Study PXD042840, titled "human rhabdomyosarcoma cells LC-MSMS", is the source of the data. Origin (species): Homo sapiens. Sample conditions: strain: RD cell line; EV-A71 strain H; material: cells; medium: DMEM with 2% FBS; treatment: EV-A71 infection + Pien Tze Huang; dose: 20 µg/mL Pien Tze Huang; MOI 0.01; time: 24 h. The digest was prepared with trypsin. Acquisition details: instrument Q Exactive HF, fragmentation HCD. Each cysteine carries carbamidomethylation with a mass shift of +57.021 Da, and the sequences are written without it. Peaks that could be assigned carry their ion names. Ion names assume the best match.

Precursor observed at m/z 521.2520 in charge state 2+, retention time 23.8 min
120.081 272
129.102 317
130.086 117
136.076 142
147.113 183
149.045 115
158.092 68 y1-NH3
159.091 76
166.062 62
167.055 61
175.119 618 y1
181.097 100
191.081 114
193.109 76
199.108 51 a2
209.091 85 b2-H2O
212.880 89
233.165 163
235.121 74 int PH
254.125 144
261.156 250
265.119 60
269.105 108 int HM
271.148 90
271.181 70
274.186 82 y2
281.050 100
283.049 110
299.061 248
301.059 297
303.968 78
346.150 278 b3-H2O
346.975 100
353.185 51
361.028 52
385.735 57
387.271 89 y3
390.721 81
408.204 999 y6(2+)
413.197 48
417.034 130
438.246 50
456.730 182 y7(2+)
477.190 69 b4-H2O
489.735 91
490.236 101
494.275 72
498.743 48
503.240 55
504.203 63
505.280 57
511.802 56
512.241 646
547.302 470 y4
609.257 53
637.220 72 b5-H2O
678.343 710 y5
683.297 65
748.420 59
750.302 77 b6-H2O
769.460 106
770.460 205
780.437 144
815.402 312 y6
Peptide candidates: {"EPHMCLVR": 0.99}
Calculated monoisotopic mass: 1040.4896 Da; Share of listed intensity explained: 43%; Protein: WD repeat-containing protein 43 (WDR43, Q15061); Location: 368-375; Species: Homo sapiens; Residues whose order the peaks leave open: none